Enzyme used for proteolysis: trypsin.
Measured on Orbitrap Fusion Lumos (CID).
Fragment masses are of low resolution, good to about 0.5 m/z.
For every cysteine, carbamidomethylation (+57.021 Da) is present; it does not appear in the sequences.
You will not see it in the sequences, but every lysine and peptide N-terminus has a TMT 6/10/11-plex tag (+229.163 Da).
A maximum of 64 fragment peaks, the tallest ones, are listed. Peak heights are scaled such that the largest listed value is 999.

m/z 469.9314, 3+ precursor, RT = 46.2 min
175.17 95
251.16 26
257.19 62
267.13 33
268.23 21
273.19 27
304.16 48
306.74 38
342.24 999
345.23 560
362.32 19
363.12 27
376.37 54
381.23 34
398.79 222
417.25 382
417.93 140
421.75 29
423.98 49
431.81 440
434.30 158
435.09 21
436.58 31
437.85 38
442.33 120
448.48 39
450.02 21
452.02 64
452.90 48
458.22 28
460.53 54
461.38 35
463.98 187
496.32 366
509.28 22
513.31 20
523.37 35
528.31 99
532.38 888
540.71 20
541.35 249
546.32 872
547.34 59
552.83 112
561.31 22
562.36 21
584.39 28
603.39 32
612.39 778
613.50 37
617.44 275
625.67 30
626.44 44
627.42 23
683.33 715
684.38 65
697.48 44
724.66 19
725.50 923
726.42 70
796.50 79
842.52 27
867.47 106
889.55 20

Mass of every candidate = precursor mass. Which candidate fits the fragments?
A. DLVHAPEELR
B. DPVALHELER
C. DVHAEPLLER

B, that is, DPVALHELER. Counting the matched b and y ions gives 10 for A, 21 for B and 9 for C.

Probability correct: 99%
Assigned peaks: 175.17 y1; 304.16 y2; 342.24 y5(2+); 345.23 b1; 398.79 y6(2+); 417.25 y3; 431.81 b6(2+); 434.30 y7(2+); 442.33 b2; 463.98 precursor-H2O(3+); 496.32 b7(2+); 513.31 a3; 528.31 y4-H2O; 532.38 y9(2+); 541.35 b3; 546.32 y4; 547.34 y4 isotope; 552.83 b8(2+); 612.39 b4; 613.50 b4 isotope; 617.44 b9(2+); 683.33 y5; 684.38 y5 isotope; 725.50 b5; 726.42 b5 isotope; 796.50 y6; 867.47 y7